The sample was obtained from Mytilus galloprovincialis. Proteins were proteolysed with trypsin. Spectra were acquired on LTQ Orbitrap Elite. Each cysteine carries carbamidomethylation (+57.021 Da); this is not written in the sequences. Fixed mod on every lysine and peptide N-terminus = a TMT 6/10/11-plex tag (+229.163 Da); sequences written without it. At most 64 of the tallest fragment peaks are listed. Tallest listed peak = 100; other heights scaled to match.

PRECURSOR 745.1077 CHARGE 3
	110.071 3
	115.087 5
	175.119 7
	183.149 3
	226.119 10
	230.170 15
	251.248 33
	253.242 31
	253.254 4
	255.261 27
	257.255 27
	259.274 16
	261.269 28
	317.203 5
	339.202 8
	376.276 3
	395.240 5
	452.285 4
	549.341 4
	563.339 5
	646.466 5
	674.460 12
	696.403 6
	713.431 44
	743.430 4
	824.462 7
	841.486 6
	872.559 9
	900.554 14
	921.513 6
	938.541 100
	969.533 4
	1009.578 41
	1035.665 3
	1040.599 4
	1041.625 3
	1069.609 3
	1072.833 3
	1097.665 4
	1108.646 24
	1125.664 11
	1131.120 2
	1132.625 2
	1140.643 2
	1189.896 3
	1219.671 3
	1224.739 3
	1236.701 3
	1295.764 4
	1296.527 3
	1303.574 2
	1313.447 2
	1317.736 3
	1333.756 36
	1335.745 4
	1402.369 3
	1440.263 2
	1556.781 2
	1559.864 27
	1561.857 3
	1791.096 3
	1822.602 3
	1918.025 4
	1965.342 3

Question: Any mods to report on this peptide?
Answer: No modification to report.

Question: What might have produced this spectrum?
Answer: SKPEPQVAPQPLQLSR [0.99]

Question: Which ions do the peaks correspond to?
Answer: 175.12 = y1 | 226.12 = PQ internal | 230.17 = tag ion | 317.20 = b1 | 339.20 = QPL internal | 452.29 = PLQL internal | 563.34 = b6++ | 646.47 = a2 | 674.46 = b2 | 696.40 = y6-NH3 | 713.43 = y6 | 824.46 = y7-NH3 | 841.49 = y7 | 872.56 = a4 | 900.55 = b4 | 921.51 = y8-NH3 | 938.54 = y8 | 1009.58 = y9 | 1097.67 = a6 | 1108.65 = y10 | 1125.66 = b6 | 1219.67 = y11-NH3 | 1224.74 = b7 | 1236.70 = y11 | 1295.76 = b8 | 1333.76 = y12 | 1559.86 = y14

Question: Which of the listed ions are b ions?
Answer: b1, b2, b4, b6, b7 and b8.